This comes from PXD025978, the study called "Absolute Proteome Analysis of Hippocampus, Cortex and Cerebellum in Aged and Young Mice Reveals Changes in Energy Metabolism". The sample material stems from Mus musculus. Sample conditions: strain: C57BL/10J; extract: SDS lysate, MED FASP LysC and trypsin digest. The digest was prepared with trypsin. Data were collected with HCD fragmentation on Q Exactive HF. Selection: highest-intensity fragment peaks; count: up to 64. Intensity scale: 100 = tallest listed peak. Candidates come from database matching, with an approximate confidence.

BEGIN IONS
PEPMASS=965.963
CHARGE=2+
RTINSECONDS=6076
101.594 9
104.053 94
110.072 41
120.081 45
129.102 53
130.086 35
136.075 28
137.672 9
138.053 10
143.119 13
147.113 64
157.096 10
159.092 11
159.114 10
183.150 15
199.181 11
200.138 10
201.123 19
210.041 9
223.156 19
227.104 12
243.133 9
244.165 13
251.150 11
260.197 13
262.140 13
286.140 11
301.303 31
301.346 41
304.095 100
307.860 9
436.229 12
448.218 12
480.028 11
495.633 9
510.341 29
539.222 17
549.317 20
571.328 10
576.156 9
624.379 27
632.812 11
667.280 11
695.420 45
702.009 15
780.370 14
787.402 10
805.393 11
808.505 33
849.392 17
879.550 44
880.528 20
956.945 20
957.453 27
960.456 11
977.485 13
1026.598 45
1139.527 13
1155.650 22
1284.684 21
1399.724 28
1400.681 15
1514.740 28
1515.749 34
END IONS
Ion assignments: y1 = 147.113 | y2 = 260.197 | y4 = 510.341 | y5 = 624.379 | y6 = 695.420 | y7 = 808.505 | y8 = 879.550 | y9 = 1026.598 | y10 = 1155.650 | y11 = 1284.684 | y12 = 1399.724 | y13 = 1514.740 | b3 = 304.095 | y1-H2O = 129.102 | y1-NH3 = 130.086 | precursor-H2O²⁺ = 956.945 | precursor-NH3²⁺ = 957.453 | internal HL-CO = 223.156 | internal HL = 251.150 | internal LANH = 436.229 | imm. M = 104.053 | imm. H = 110.072 | imm. F = 120.081 | y13 isotope = 1515.749
Suggested sequence: DGMLDDEEFALANHLIK - 99%
Mods: none | Share of listed intensity explained: 62% | Backbone bonds with an ion: 13 of 16 | Protein match: EH domain-containing protein 3 (Ehd3, Q9QXY6) | Position in protein: 493-509 | Species: Mus musculus | Observed mass: 1929.911 Da | Residues whose order the peaks leave open: D1-M3, H14-L15